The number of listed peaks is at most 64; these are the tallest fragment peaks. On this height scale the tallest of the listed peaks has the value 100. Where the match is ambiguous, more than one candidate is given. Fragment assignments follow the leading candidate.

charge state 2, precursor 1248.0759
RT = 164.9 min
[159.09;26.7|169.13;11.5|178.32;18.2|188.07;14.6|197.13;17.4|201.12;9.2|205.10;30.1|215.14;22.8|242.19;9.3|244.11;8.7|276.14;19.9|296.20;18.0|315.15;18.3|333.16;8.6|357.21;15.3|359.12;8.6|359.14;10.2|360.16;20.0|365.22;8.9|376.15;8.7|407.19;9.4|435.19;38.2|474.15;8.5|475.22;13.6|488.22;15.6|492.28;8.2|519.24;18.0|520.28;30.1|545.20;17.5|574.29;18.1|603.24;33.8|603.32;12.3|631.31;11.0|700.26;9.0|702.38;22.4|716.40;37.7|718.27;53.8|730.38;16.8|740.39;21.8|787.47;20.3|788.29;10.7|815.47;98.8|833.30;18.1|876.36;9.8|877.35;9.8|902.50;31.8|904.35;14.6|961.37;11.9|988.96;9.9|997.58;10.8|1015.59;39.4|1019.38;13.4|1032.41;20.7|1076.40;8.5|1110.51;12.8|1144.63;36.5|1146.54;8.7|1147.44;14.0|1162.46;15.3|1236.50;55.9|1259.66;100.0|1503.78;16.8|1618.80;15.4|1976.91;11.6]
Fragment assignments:
205.10 → y1
276.14 → y2
333.16 → y3
519.24 → y4
877.35 → y7
1236.50 → y10
242.19 → b2
357.21 → b3
520.28 → b4
716.40 → b6
815.47 → b7
902.50 → b8
1015.59 → b9
1144.63 → b10
1259.66 → b11
1503.78 → b13
1618.80 → b14
1976.91 → b17
988.96 → b17++
1110.51 → b19++
315.15 → y3-H2O
997.58 → b9-H2O
492.28 → a4
787.47 → a7
169.13 → PV-CO internal
197.13 → PV internal
201.12 → SI internal
244.11 → WG internal
296.20 → PVV internal
359.12 → DQD internal
359.14 → DWG internal
360.16 → DPF internal
376.15 → DYP internal
407.19 → KDY internal
474.15 → DQDD internal
475.22 → DYPV internal
488.22 → PFDQ internal
545.20 → QDDW internal
603.24 → PFDQD internal
718.27 → PFDQDD internal
159.09 → imm(W)
Proposed peptide: IKDYPVVSIEDPFDQDDWGAW
How sure: high, 99%
Mods: none
Precursor error: +1.8 ppm
Share of listed intensity explained: 73%
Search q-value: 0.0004
Protein: Alpha-enolase (ENO1, P06733)
Protein's organism: Homo sapiens

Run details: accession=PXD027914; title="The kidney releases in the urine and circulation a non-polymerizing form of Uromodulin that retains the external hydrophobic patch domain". Sampled organism(s): Homo sapiens. Experimental condition: method: Orbitrap Fusion Lumos, chymotrypsin digest, EThcD. Enzyme: chymotrypsin. Spectra were acquired by HCD fragmentation.